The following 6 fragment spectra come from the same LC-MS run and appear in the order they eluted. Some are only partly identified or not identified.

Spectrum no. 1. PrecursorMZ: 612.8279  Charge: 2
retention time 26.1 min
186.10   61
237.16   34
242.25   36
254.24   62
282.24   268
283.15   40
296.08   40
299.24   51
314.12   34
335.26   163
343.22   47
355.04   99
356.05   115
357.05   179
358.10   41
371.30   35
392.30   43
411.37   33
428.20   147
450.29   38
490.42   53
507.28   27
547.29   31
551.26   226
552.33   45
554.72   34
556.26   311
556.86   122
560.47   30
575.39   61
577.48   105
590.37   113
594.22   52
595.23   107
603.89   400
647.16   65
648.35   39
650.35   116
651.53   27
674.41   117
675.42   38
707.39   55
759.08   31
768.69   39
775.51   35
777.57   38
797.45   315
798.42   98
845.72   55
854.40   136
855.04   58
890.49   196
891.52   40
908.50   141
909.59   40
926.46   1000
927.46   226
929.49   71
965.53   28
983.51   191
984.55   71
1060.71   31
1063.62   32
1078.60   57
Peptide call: LK[+57.0215]EFVTDTSK - 65%; else [+57.0215]-LKEFVTDTSK - 5%; else none of these - 30%
Fragment ions, assuming the first:
186.10   61 "?"
237.16   34 "?"
242.25   36 "?"
254.24   62 "?"
282.24   268 "b2-NH3"
283.15   40 "?"
296.08   40 "?"
299.24   51 "b2"
314.12   34 "?"
335.26   163 "y3"
343.22   47 "?"
355.04   99 "?"
356.05   115 "?"
357.05   179 "?"
358.10   41 "?"
371.30   35 "?"
392.30   43 "?"
411.37   33 "b3-NH3"
428.20   147 "b3"
450.29   38 "y4"
490.42   53 "?"
507.28   27 "?"
547.29   31 "?"
551.26   226 "y5"
552.33   45 "y5+i"
554.72   34 "?"
556.26   311 "y9(2+)"
556.86   122 "?"
560.47   30 "?"
575.39   61 "b4"
577.48   105 "?"
590.37   113 "?"
594.22   52 "?"
595.23   107 "?"
603.89   400 "precursor-H2O(2+)"
647.16   65 "?"
648.35   39 "?"
650.35   116 "y6"
651.53   27 "y6+i"
674.41   117 "b5"
675.42   38 "b5+i"
707.39   55 "?"
759.08   31 "?"
768.69   39 "?"
775.51   35 "b6"
777.57   38 "?"
797.45   315 "y7"
798.42   98 "y7+i"
845.72   55 "?"
854.40   136 "?"
855.04   58 "?"
890.49   196 "b7"
891.52   40 "b7+i"
908.50   141 "y8-H2O"
909.59   40 "y8-H2O+i"
926.46   1000 "y8"
927.46   226 "y8+i"
929.49   71 "?"
965.53   28 "?"
983.51   191 "?"
984.55   71 "?"
1060.71   31 "?"
1063.62   32 "?"
1078.60   57 "b9"

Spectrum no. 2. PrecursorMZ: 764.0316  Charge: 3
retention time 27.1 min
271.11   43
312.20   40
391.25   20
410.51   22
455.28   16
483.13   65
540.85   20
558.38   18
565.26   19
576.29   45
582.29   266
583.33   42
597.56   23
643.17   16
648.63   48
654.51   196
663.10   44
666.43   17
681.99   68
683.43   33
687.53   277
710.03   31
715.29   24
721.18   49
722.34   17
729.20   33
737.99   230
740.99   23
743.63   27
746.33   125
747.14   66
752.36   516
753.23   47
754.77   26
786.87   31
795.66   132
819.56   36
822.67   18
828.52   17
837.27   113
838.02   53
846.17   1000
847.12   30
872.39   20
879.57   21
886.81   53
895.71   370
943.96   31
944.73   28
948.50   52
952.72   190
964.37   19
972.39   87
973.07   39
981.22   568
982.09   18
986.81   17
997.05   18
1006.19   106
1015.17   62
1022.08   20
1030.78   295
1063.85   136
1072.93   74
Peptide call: ETVGNVTDNK[+57.0215]NLENEGKEDK - 55%; else ETVGNVTDNKNLE[+57.0215]NEGKEDK - 5%; else ETVGNVTD[+57.0215]NKNLENEGKEDK - 5%; else none of these - 35%
Fragment ions, assuming the first:
271.11   43 "?"
312.20   40 "b3-H2O"
391.25   20 "?"
410.51   22 "?"
455.28   16 "?"
483.13   65 "b5-H2O"
540.85   20 "?"
558.38   18 "?"
565.26   19 "?"
576.29   45 "y5"
582.29   266 "b6-H2O"
583.33   42 "?"
597.56   23 "?"
643.17   16 "?"
648.63   48 "?"
654.51   196 "y17(3+)"
663.10   44 "?"
666.43   17 "?"
681.99   68 "?"
683.43   33 "b7-H2O"
687.53   277 "y18(3+) or y6-H2O"
710.03   31 "?"
715.29   24 "?"
721.18   49 "?"
722.34   17 "?"
729.20   33 "?"
737.99   230 "y12(2+)"
740.99   23 "?"
743.63   27 "?"
746.33   125 "?"
747.14   66 "?"
752.36   516 "?"
753.23   47 "?"
754.77   26 "?"
786.87   31 "?"
795.66   132 "y13(2+)"
819.56   36 "y7"
822.67   18 "?"
828.52   17 "?"
837.27   113 "y14-H2O(2+) or y14-NH3(2+)"
838.02   53 "?"
846.17   1000 "y14(2+)"
847.12   30 "?"
872.39   20 "?"
879.57   21 "?"
886.81   53 "?"
895.71   370 "y15(2+)"
943.96   31 "?"
944.73   28 "?"
948.50   52 "y8"
952.72   190 "y16(2+)"
964.37   19 "?"
972.39   87 "y17-H2O(2+) or y17-NH3(2+)"
973.07   39 "?"
981.22   568 "y17(2+)"
982.09   18 "?"
986.81   17 "?"
997.05   18 "?"
1006.19   106 "b18-H2O(2+)"
1015.17   62 "b18(2+)"
1022.08   20 "?"
1030.78   295 "y18(2+)"
1063.85   136 "b19-H2O(2+) or b19-NH3(2+)"
1072.93   74 "?"

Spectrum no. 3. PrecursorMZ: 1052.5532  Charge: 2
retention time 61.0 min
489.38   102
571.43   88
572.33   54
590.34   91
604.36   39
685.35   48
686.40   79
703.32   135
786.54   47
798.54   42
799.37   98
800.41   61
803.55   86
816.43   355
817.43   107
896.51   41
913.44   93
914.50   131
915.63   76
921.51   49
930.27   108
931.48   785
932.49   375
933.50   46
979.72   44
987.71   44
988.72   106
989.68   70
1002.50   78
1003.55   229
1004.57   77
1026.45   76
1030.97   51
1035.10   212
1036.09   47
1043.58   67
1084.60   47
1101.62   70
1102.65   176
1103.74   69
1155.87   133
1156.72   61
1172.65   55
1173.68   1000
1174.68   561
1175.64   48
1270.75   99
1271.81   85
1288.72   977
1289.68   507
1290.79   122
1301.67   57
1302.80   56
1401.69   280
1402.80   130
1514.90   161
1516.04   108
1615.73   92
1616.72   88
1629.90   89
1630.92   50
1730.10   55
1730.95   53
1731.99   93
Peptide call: MNKTDLIN[+0.9840]AVAEQADLTKK - 99%
Protein: DNA-binding protein HU (hup, Q99U17)
Protein positions: 1-19
Taxon: Staphylococcus aureus
Stretches of unproven order: M1-N2, K3-T4, Q13-A14, L16-K19
Fragment ions:
489.38   102 "y4"
571.43   88 "?"
572.33   54 "?"
590.34   91 "b5"
604.36   39 "y5"
685.35   48 "b6-H2O"
686.40   79 "b6-NH3"
703.32   135 "b6"
786.54   47 "y7-NH3"
798.54   42 "b7-H2O"
799.37   98 "b7-NH3"
800.41   61 "b7-NH3+i"
803.55   86 "y7"
816.43   355 "b7"
817.43   107 "b7+i"
896.51   41 "?"
913.44   93 "b8-H2O"
914.50   131 "b8-NH3 or y8-H2O"
915.63   76 "?"
921.51   49 "?"
930.27   108 "y17(2+)"
931.48   785 "b8"
932.49   375 "?"
933.50   46 "?"
979.72   44 "?"
987.71   44 "?"
988.72   106 "?"
989.68   70 "?"
1002.50   78 "b9"
1003.55   229 "y9"
1004.57   77 "y9+i"
1026.45   76 "?"
1030.97   51 "?"
1035.10   212 "?"
1036.09   47 "?"
1043.58   67 "precursor-H2O(2+)"
1084.60   47 "?"
1101.62   70 "b10"
1102.65   176 "y10"
1103.74   69 "y10+i"
1155.87   133 "?"
1156.72   61 "?"
1172.65   55 "b11"
1173.68   1000 "y11"
1174.68   561 "y11+i"
1175.64   48 "?"
1270.75   99 "y12-H2O"
1271.81   85 "y12-H2O+i"
1288.72   977 "y12"
1289.68   507 "y12+i"
1290.79   122 "?"
1301.67   57 "b12"
1302.80   56 "b12+i"
1401.69   280 "y13"
1402.80   130 "y13+i"
1514.90   161 "y14"
1516.04   108 "y14+i"
1615.73   92 "b15"
1616.72   88 "b15+i"
1629.90   89 "y15"
1630.92   50 "y15+i"
1730.10   55 "?"
1730.95   53 "?"
1731.99   93 "?"

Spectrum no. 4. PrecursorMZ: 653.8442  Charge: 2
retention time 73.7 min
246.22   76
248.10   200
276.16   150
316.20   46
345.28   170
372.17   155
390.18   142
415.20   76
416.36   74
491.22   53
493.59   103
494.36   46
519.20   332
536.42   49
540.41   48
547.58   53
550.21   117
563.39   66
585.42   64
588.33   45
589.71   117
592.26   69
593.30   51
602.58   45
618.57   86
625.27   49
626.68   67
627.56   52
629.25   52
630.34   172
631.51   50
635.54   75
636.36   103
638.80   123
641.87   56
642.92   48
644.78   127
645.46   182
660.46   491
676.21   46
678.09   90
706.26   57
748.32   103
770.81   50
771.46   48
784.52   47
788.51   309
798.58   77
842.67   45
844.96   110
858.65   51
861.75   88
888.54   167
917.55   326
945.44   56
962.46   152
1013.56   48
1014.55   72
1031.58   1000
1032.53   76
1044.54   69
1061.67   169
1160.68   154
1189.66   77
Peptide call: [+57.0215]-AFNEQPFAVVK - 70%; else none of these - 30%
Fragment ions:
246.22   76 "y2"
248.10   200 "a2"
276.16   150 "b2"
316.20   46 "?"
345.28   170 "y3"
372.17   155 "b3-H2O"
390.18   142 "b3"
415.20   76 "?"
416.36   74 "y4"
491.22   53 "a4"
493.59   103 "?"
494.36   46 "?"
519.20   332 "b4"
536.42   49 "?"
540.41   48 "?"
547.58   53 "?"
550.21   117 "?"
563.39   66 "y5"
585.42   64 "?"
588.33   45 "?"
589.71   117 "y10(2+)"
592.26   69 "?"
593.30   51 "?"
602.58   45 "?"
618.57   86 "?"
625.27   49 "?"
626.68   67 "?"
627.56   52 "?"
629.25   52 "b5-H2O"
630.34   172 "b5-NH3"
631.51   50 "b5-NH3+i"
635.54   75 "?"
636.36   103 "?"
638.80   123 "?"
641.87   56 "?"
642.92   48 "?"
644.78   127 "precursor-H2O(2+)"
645.46   182 "?"
660.46   491 "y6"
676.21   46 "?"
678.09   90 "?"
706.26   57 "?"
748.32   103 "?"
770.81   50 "?"
771.46   48 "y7-NH3"
784.52   47 "?"
788.51   309 "y7"
798.58   77 "?"
842.67   45 "?"
844.96   110 "?"
858.65   51 "?"
861.75   88 "?"
888.54   167 "?"
917.55   326 "y8"
945.44   56 "b8-NH3"
962.46   152 "b8"
1013.56   48 "y9-H2O"
1014.55   72 "y9-NH3"
1031.58   1000 "y9"
1032.53   76 "y9+i"
1044.54   69 "b9-NH3"
1061.67   169 "b9"
1160.68   154 "b10 or y10-H2O"
1189.66   77 "?"

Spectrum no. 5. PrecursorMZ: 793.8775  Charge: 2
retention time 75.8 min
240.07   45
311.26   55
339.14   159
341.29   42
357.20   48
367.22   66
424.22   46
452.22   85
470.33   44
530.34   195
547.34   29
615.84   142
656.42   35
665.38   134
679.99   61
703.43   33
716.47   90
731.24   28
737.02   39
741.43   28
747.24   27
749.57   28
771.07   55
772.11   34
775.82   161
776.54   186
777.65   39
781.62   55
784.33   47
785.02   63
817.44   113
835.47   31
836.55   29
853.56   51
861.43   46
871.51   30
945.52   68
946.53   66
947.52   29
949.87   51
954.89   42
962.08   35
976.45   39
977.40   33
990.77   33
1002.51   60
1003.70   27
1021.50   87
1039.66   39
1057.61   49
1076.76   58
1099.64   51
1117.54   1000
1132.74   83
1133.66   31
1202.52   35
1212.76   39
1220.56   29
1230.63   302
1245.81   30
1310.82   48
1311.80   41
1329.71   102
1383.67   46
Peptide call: EQVIN[+0.9840]GQTWYYGK - 98%
Stretches of unproven order: E1-Q2, G12-K13
Fragment ions:
240.07   45 "b2-H2O"
311.26   55 "?"
339.14   159 "b3-H2O"
341.29   42 "?"
357.20   48 "b3"
367.22   66 "y3"
424.22   46 "?"
452.22   85 "b4-H2O"
470.33   44 "b4"
530.34   195 "y4"
547.34   29 "?"
615.84   142 "y10(2+)"
656.42   35 "?"
665.38   134 "y11(2+)"
679.99   61 "?"
703.43   33 "?"
716.47   90 "y5"
731.24   28 "?"
737.02   39 "?"
741.43   28 "?"
747.24   27 "?"
749.57   28 "?"
771.07   55 "?"
772.11   34 "?"
775.82   161 "?"
776.54   186 "?"
777.65   39 "?"
781.62   55 "?"
784.33   47 "?"
785.02   63 "precursor-H2O(2+)"
817.44   113 "y6"
835.47   31 "?"
836.55   29 "?"
853.56   51 "b8-H2O"
861.43   46 "?"
871.51   30 "b8"
945.52   68 "y7"
946.53   66 "?"
947.52   29 "?"
949.87   51 "?"
954.89   42 "?"
962.08   35 "?"
976.45   39 "?"
977.40   33 "?"
990.77   33 "?"
1002.51   60 "y8"
1003.70   27 "y8+i"
1021.50   87 "?"
1039.66   39 "b9-H2O"
1057.61   49 "b9"
1076.76   58 "?"
1099.64   51 "?"
1117.54   1000 "y9"
1132.74   83 "?"
1133.66   31 "?"
1202.52   35 "b10-H2O"
1212.76   39 "?"
1220.56   29 "b10"
1230.63   302 "y10"
1245.81   30 "?"
1310.82   48 "?"
1311.80   41 "?"
1329.71   102 "y11"
1383.67   46 "b11"

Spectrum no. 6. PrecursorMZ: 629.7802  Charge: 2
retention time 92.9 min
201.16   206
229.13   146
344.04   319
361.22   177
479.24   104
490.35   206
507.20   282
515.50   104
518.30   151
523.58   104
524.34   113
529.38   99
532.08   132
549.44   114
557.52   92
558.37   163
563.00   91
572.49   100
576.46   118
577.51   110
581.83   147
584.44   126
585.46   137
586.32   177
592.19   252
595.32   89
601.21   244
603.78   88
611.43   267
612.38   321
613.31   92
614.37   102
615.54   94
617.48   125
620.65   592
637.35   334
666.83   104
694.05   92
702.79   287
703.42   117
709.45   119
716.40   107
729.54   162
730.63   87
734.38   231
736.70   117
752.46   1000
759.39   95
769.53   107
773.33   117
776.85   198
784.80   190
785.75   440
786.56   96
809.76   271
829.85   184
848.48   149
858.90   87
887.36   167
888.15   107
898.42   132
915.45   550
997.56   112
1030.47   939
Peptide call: N[+0.9840]LDYDFESVR - 98%
Protein: 5-methyltetrahydropteroyltriglutamate--homocysteine methyltransferase (metE, A6QE38)
Protein positions: 383-392
Taxon: Staphylococcus aureus
Stretches of unproven order: S8-R10
Fragment ions:
201.16   206 "a2"
229.13   146 "b2"
344.04   319 "b3"
361.22   177 "y3"
479.24   104 "a4"
490.35   206 "y4"
507.20   282 "b4"
515.50   104 "?"
518.30   151 "?"
523.58   104 "?"
524.34   113 "?"
529.38   99 "?"
532.08   132 "?"
549.44   114 "?"
557.52   92 "?"
558.37   163 "?"
563.00   91 "?"
572.49   100 "y9(2+)"
576.46   118 "?"
577.51   110 "?"
581.83   147 "?"
584.44   126 "?"
585.46   137 "?"
586.32   177 "?"
592.19   252 "?"
595.32   89 "?"
601.21   244 "?"
603.78   88 "?"
611.43   267 "?"
612.38   321 "?"
613.31   92 "?"
614.37   102 "?"
615.54   94 "?"
617.48   125 "?"
620.65   592 "precursor-H2O(2+)"
637.35   334 "y5"
666.83   104 "?"
694.05   92 "?"
702.79   287 "?"
703.42   117 "?"
709.45   119 "?"
716.40   107 "?"
729.54   162 "?"
730.63   87 "?"
734.38   231 "y6-H2O"
736.70   117 "?"
752.46   1000 "y6"
759.39   95 "?"
769.53   107 "?"
773.33   117 "?"
776.85   198 "?"
784.80   190 "?"
785.75   440 "?"
786.56   96 "?"
809.76   271 "?"
829.85   184 "?"
848.48   149 "?"
858.90   87 "?"
887.36   167 "?"
888.15   107 "?"
898.42   132 "b7 or y7-NH3"
915.45   550 "y7"
997.56   112 "?"
1030.47   939 "y8"

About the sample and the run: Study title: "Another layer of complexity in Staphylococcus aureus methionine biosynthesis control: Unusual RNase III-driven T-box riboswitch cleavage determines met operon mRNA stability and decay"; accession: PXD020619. organism=Staphylococcus aureus subsp. aureus str. Newman. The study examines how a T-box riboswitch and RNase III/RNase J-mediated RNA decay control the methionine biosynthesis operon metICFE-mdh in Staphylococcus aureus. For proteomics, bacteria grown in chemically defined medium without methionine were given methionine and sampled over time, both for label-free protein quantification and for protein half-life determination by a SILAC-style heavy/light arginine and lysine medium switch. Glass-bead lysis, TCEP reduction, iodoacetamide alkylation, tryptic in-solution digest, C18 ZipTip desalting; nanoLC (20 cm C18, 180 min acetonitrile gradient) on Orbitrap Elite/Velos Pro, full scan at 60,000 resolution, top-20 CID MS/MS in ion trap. Sample details: strain: Newman; material: cells; medium: chemically defined medium without methionine; treatment: methionine addition after methionine deprivation; dose: 10 mM methionine; time: 240 min after methionine addition; method: Orbitrap Elite, label-free. The protein sample was treated with trypsin for digestion. Frag. method: CID. Low-resolution MS/MS; allow 0.5 m/z on fragment masses.